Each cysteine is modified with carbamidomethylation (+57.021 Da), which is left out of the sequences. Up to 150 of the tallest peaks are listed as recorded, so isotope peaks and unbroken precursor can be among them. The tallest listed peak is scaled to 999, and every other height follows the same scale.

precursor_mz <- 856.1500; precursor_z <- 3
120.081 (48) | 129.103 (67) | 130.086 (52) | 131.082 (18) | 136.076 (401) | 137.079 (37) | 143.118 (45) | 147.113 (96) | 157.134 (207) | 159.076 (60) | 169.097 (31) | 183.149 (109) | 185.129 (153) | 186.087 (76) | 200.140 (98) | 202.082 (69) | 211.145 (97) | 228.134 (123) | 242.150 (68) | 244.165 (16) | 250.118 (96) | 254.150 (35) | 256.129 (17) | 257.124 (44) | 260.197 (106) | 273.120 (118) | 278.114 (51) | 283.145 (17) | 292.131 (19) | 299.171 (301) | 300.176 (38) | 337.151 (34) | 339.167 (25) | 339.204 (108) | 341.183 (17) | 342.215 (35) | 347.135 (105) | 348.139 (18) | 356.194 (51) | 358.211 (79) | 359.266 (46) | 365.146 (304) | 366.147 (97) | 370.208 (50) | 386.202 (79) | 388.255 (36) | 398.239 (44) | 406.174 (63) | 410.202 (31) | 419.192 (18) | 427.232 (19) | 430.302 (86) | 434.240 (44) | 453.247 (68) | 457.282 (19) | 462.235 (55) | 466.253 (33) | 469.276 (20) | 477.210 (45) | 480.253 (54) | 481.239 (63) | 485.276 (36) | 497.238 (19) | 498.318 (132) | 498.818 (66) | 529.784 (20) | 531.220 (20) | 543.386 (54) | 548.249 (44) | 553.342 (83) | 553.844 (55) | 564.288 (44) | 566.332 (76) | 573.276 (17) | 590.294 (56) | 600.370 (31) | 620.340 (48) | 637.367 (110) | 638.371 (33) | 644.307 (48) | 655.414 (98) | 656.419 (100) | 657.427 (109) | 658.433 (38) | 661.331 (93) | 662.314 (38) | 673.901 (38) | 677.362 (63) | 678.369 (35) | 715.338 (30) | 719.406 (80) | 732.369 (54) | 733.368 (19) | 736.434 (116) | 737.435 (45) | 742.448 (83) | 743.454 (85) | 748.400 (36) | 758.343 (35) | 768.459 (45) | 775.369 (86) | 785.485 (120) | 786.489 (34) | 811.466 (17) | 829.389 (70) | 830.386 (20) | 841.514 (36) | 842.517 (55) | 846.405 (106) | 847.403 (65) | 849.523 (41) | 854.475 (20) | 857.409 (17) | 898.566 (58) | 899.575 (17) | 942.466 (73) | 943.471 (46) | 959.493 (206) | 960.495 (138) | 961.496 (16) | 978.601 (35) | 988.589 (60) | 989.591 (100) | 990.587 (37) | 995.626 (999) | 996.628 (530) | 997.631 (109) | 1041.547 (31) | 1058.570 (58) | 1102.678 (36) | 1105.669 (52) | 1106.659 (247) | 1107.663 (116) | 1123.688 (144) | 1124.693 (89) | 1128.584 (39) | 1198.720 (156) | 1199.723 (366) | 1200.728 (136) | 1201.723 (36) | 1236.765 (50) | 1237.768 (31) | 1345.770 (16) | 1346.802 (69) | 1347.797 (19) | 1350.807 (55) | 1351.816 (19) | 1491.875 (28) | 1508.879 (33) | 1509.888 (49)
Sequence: AINYQAANIVSANIQPLQNLAVLK
How sure: 99%
Other contenders: none in contention
Modified residues: none | Chemical formula: C115H192N32O34 | Calculated monoisotopic mass: 2565.4279 Da | Intensity explained: 66% | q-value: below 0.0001 | Organism: Solanum lycopersicum | Precursor neutral mass: 2565.428 Da
Interpreted peaks: 129.103 y1-H2O, 130.086 y1-NH3, 131.082 SA-CO internal, 136.076 imm Y, 137.079 imm Y 13C, 147.113 y1, 157.134 a2, 159.076 SA internal, 183.149 PL-CO internal, 185.129 b2, 186.087 AN internal, 200.140 IN-CO internal, 211.145 PL internal, 228.134 IN internal, 242.150 IQ internal, 250.118 NY-CO internal, 257.124 AAN internal, 260.197 y2, 273.120 SAN internal, 278.114 NY internal, 292.131 YQ internal, 299.171 b3, 300.176 b3 13C, 339.204 IQP internal, 356.194 NIQ internal, 359.266 y3, 370.208 AANI internal, 386.202 SANI internal, 398.239 ANIV internal, 406.174 NYQ internal, 427.232 ANIQ internal, 430.302 y4, 434.240 a4, 453.247 NIQP internal, 462.235 b4, 469.276 LQNL internal, 477.210 NYQA internal, 498.318 y9^2, 498.818 y9^2 13C, 543.386 y5, 566.332 PLQNL internal, 590.294 b5, 637.367 PLQNLA internal, 638.371 PLQNLA internal 13C, 644.307 b6-NH3, 657.427 y6, 658.433 y6 13C, 661.331 b6, 715.338 b7-NH3, 732.369 b7, 733.368 b7 13C, 768.459 y7-NH3, 785.485 y7, 786.489 y7 13C, 829.389 b8-NH3, 830.386 b8-NH3 13C, 846.405 b8, 847.403 b8 13C, 898.566 y8, 899.575 y8 13C, 942.466 b9-NH3, 943.471 b9-NH3 13C, 959.493 b9, 960.495 b9 13C, 961.496 b9 13C2, 978.601 y9-NH3, 995.626 y9, 996.628 y9 13C, 997.631 y9 13C2, 1058.570 b10, 1106.659 y10-NH3, 1107.663 y10-NH3 13C, 1123.688 y10, 1124.693 y10 13C, 1236.765 y11, 1237.768 y11 13C, 1350.807 y12, 1351.816 y12 13C, 1508.879 y14, 1509.888 y14 13C

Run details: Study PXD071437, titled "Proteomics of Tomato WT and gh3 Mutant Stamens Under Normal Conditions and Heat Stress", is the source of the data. Taxonomy: Solanum lycopersicum. The sample: strain: Micro-Tom; material: stamens from 10 mm floral buds. Protease for the digest: trypsin. The data come from Q Exactive.